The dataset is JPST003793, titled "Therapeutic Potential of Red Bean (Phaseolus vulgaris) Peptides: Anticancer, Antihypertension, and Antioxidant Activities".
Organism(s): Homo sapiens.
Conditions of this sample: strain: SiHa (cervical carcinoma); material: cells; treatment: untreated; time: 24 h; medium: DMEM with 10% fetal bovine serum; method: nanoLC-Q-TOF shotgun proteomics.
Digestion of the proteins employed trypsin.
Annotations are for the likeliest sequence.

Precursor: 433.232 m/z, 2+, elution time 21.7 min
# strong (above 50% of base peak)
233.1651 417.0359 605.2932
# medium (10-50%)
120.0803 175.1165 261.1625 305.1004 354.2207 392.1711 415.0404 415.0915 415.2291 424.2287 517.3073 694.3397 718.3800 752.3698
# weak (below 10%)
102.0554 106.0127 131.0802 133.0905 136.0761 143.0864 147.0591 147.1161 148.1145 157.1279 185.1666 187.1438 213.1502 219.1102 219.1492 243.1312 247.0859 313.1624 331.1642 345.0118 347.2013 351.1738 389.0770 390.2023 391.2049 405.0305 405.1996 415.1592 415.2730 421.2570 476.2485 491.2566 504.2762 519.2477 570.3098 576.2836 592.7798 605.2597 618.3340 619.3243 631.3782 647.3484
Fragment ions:
y5 605.2932
a2 233.1651
y6 718.3800
imm(F) 120.0803
b2 261.1625
y1 175.1165
y3 347.2013
y4 476.2485
y6-NH3²⁺ 351.1738
imm(E) 102.0554
b3 390.2023
b4 519.2477
Ranking: {"FLEEATR": 0.95}
Intensity explained: 41% | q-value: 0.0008 | Protein: Carbamoyl-phosphate synthase [ammonia], mitochondrial (CPS1, P31327) | Residues: 1151-1157 | Taxon: Homo sapiens | Observed mass: 864.449 Da | Stretches of unproven order: A5-T6